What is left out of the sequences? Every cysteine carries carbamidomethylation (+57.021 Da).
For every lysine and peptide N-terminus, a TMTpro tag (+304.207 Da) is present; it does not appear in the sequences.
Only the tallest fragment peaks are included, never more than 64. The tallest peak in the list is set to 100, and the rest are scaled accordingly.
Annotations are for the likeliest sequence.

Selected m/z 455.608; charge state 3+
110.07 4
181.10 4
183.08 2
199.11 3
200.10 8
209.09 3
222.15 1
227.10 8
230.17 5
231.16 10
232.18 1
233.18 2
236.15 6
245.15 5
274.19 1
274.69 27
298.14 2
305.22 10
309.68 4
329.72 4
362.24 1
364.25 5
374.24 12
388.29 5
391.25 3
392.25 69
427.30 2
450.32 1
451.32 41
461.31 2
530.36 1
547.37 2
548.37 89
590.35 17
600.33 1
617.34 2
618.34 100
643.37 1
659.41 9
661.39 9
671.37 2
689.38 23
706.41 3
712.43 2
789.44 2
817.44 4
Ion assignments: 451.32 y1; 548.37 y2; 274.69 y2++; 374.24 y4++; 392.25 b1; 618.34 b3; 689.38 b4; 817.44 b5; 530.36 y2-H2O; 659.41 y3-NH3; 600.33 b3-H2O; 671.37 b4-H2O; 364.25 a1; 461.31 a2; 590.35 a3; 661.39 a4; 789.44 a5; 199.11 internal-PE-CO; 200.10 internal-AQ; 209.09 internal-PE-H2O; 227.10 internal-PE; 298.14 internal-PEA; 305.22 intact tag
First choice: SPEAQPK
Conf.: 98%
Next best: nothing close
Molecular formula: C48[13C]14H103N11[15N]4O18; Stretches of unproven order: P2-E3

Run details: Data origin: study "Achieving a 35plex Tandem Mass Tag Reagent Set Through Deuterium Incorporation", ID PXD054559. Organism of origin: Homo sapiens. Conditions of this sample: material: cells. Cleavage enzyme: trypsin. Fragmented by HCD.